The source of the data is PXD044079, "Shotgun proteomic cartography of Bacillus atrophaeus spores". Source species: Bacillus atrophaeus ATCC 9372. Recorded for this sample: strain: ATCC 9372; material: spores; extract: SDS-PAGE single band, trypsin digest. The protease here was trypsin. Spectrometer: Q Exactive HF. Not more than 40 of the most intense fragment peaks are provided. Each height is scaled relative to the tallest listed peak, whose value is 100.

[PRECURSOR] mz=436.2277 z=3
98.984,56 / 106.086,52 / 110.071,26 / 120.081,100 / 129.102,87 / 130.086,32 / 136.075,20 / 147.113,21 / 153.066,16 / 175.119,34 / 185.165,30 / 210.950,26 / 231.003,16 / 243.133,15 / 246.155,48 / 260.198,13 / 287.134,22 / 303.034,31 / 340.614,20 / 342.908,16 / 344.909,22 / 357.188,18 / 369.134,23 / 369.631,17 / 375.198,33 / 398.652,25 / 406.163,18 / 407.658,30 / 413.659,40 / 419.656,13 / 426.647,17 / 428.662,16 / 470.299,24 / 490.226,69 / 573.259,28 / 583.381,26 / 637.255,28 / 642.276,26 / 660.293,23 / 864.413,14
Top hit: KVIELSM[+15.9949]DEAR
Match confidence: 99%
Could also be: none in contention
PTMs: oxidation on M7
Formula: C54H95N15O20S
Theoretical neutral mass: 1305.6599 Da
Cleavages seen: 7 of 10
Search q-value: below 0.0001
Species: Bacillus atrophaeus
Stretches of unproven order: K1-E4
Marked peaks: 175.119 = y1, 246.155 = y2, 357.188 = y3-H2O, 375.198 = y3, 470.299 = b4, 490.226 = y4, 573.259 = y5-CH4SO, 583.381 = b5, 637.255 = y5, 660.293 = y6-CH4SO